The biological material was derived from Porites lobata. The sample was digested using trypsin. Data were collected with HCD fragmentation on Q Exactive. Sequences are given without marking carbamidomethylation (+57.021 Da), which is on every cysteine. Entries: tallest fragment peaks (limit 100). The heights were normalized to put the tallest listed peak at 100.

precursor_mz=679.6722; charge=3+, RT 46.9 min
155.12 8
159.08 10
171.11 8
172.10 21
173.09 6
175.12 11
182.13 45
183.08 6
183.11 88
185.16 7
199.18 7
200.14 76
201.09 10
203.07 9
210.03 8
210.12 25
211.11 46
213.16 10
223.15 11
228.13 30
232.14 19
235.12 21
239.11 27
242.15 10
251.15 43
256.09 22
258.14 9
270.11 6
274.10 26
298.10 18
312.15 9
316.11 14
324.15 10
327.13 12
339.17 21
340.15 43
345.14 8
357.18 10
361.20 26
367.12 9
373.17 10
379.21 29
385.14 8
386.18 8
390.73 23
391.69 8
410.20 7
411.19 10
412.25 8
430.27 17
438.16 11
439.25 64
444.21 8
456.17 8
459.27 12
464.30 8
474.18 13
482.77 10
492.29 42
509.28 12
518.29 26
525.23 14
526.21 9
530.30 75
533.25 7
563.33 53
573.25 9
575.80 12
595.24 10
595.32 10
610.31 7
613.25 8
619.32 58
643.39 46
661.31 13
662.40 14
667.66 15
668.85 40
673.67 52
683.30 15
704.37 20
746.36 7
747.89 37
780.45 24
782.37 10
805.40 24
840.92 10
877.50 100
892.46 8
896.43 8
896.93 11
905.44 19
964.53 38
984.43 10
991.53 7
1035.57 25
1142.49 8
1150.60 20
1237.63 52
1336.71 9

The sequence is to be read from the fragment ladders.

The precursor sits at m/z 679.6722 with charge 3+, so the neutral mass is 2035.995 Da.

With water plus a proton (19.018) as the starting point, the y ladder from the C-terminus reads:
y1 175.12: +156.10 = R
y2 232.14: +57.02 = G
y4 459.27: +227.13 = a gap consistent with A + R, or L/I + N, or Q + V
y5 530.30: +71.03 = A
y6 643.39: +113.09 = L/I
y7 780.45: +137.06 = H
y8 877.50: +97.05 = P
y9 964.53: +87.03 = S
y10 1035.57: +71.04 = A
y11 1150.60: +115.03 = D
y12 1237.63: +87.03 = S
y13 1336.71: +99.08 = V
Delta mass, final y ion to intact peptide (MH+): 700.29 = an unread stretch

b series read N-terminus first; origin at a proton (1.007):
b2 228.13: +227.12 = a gap consistent with A + R, or L/I + N, or Q + V
b3 357.18: +129.05 = E

The complement of y 1336.71 lies 344.12 from b 357.18: an unread stretch

These singly charged ions give only part of the sequence: [227.12]E[344.12]VSDASPHLA[227.13]GR. L stands for leucine or isoleucine, which have the same mass.

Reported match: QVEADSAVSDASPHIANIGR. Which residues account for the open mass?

227.12: QV, 227.127 by calculation
344.12: ADSA, 344.133 by calculation
227.13: NI, 227.127 by calculation
The peptide's calculated mass is 2035.992 Da.

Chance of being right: 99%
Annotation:
* 175.12 = y1 +R
* 232.14 = y2 +G
* 459.27 = y4 +NI
* 530.30 = y5 +A
* 643.39 = y6 +I
* 780.45 = y7 +H
* 390.73 = y7^2
* 877.50 = y8 +P
* 439.25 = y8^2
* 964.53 = y9 +S
* 482.77 = y9^2
* 1035.57 = y10 +A
* 518.29 = y10^2
* 1150.60 = y11 +D
* 575.80 = y11^2
* 1237.63 = y12 +S
* 619.32 = y12^2
* 1336.71 = y13 +V
* 668.85 = y13^2
* 704.37 = y14^2 +A
* 747.89 = y15^2 +S
* 805.40 = y16^2 +D
* 840.92 = y17^2 +A
* 905.44 = y18^2 +E
* 228.13 = b2 +QV
* 357.18 = b3 +E
* 509.28 = y10-H2O^2
* 610.31 = y12-H2O^2
* 896.43 = y18-H2O^2
* 896.93 = y18-NH3^2
* 210.12 = b2-H2O
* 211.11 = b2-NH3
* 339.17 = b3-H2O
* 340.15 = b3-NH3
* 410.20 = b4-H2O
* 411.19 = b4-NH3
* 525.23 = b5-H2O
* 526.21 = b5-NH3
* 613.25 = b6-NH3
* 683.30 = b7-H2O
* 782.37 = b8-H2O
* 984.43 = b10-H2O
* 1142.49 = b12-H2O
* 200.14 = a2
* 673.67 = precursor-H2O^3
* 159.08 = SA internal
* 171.11 = AV internal
* 173.09 = EA-CO internal
* 183.08 = EA-H2O internal
* 201.09 = EA internal
* 203.07 = DS internal
* 223.15 = HI-CO internal
* 235.12 = PH internal
* 251.15 = HI internal
* 256.09 = ADS-H2O internal
* 258.14 = SAV internal
* 274.10 = ADS internal
* 298.10 = EAD-H2O internal
* 316.11 = EAD internal
* 345.14 = ADSA internal
* 373.17 = DSAV internal
* 412.25 = IANI internal